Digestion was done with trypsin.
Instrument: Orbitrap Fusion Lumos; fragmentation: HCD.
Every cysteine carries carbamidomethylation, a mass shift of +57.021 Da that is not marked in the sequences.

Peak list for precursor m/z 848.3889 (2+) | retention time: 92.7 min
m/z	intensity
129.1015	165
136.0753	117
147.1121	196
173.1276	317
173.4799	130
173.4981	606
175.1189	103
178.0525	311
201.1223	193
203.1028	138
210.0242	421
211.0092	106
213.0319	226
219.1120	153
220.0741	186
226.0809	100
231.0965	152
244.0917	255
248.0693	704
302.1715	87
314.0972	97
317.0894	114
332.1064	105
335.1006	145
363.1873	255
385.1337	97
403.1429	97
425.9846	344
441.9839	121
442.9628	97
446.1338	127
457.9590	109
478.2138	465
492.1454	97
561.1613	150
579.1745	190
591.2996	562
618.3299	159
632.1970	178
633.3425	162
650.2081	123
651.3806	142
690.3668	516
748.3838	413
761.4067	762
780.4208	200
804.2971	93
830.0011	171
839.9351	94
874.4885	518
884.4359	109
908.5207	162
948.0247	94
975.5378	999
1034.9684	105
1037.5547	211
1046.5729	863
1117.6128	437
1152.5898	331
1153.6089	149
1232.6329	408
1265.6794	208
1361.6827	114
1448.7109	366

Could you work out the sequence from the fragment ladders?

A neutral mass of 1694.763 Da follows from the precursor at m/z 848.3889 with charge 2+.

From the C-terminus, the y series, with water plus one proton (19.018) as its origin:
y1 147.1121: +128.0943 = K
y3 363.1873: +216.0752 = maybe D + T, or E + S; order not shown
y4 478.2138: +115.0265 = D
y5 591.2996: +113.0858 = L/I
y6 690.3668: +99.0672 = V
y7 761.4067: +71.0399 = A
y8 874.4885: +113.0818 = L/I
y9 975.5378: +101.0493 = T
y10 1046.5729: +71.0351 = A
y11 1117.6128: +71.0399 = A
y12 1232.6329: +115.0201 = D
y13 1361.6827: +129.0498 = E
y14 1448.7109: +87.0282 = S
Taking the last y ion from MH+ leaves 247.06 = maybe C(+57.02) + S; order not shown

b series, read from the N-terminus, beginning at a proton (1.007):
b2 248.0693: +247.0620 = maybe C(+57.02) + S; order not shown
b3 335.1006: +87.0313 = S
b5 579.1745: +244.0739 = maybe D + E, or M(+15.99) + P; order not shown
b6 650.2081: +71.0336 = A

That gives {247.0620}SEDAATLAVLD{216.0752}K; these steps do not settle the rest. L stands for leucine or isoleucine, which have the same mass.

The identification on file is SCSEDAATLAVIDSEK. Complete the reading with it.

247.0620 = SC[Carbamidomethyl] (calculated 247.063)
216.0752 = SE (calculated 216.075)
The peptide's calculated mass is 1694.767 Da.

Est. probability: 0.99
Interpreted peaks: {"y1": 147.1121, "y3": 363.1873, "y4": 478.2138, "y5": 591.2996, "y6": 690.3668, "y7": 761.4067, "y8": 874.4885, "y9": 975.5378, "y10": 1046.5729, "y11": 1117.6128, "y12": 1232.6329, "y13": 1361.6827, "y14": 1448.7109, "b2": 248.0693, "b3": 335.1006, "b5": 579.1745, "b6": 650.2081, "y1-H2O": 129.1015, "b3-H2O": 317.0894, "b4-H2O": 446.1338, "b5-H2O": 561.1613, "b6-H2O": 632.1970, "a2": 220.0741, "int. SED-H2O": 314.0972, "int. SED": 332.1064, "int. SEDA": 403.1429}